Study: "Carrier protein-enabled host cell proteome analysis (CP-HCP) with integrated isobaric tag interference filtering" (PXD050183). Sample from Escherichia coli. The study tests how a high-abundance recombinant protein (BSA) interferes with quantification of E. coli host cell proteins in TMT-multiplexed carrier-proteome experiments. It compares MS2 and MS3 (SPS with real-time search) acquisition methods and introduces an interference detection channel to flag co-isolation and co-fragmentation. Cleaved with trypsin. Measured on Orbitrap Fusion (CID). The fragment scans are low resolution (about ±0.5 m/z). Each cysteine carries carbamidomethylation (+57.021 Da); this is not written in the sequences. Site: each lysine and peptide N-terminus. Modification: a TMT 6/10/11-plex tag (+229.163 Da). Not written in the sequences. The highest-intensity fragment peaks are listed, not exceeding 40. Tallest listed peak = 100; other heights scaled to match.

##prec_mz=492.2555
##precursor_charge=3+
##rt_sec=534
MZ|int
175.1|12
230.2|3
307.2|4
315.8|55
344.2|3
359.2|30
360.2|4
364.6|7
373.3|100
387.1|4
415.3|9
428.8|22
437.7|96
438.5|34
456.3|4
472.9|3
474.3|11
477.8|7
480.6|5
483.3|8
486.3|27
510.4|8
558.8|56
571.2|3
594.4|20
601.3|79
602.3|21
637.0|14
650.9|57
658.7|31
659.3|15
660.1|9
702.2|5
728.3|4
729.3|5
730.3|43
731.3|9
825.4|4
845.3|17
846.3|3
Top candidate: NAADEDRDALR (0.99)
Molecular formula: C56[13C]4H100N19[15N]O23 | Precursor mass error: +4.9 ppm | Intensity explained: 77% | Backbone bonds with an ion: 9 of 10 | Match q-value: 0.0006 | From protein: Cell division protein FtsZ (ftsZ, P0A9A8) | Protein's organism: Escherichia coli | Measured neutral mass: 1473.745 Da
Fragment annotation: y6(2+) (373.3); y7(2+) (437.7); b4 (601.3); b10(2+) (650.9); b8(2+) (558.8); y5(2+) (315.8); b5 (730.3); y3 (359.2); y7-H2O(2+) (428.8); b4+i (602.3); b9(2+) (594.4); b6 (845.3); y1 (175.1); y4 (474.3); b5+i (731.3); b2 (415.3); y6-NH3 (728.3); y4-H2O (456.3); y3+i (360.2); b1 (344.2); b6+i (846.3)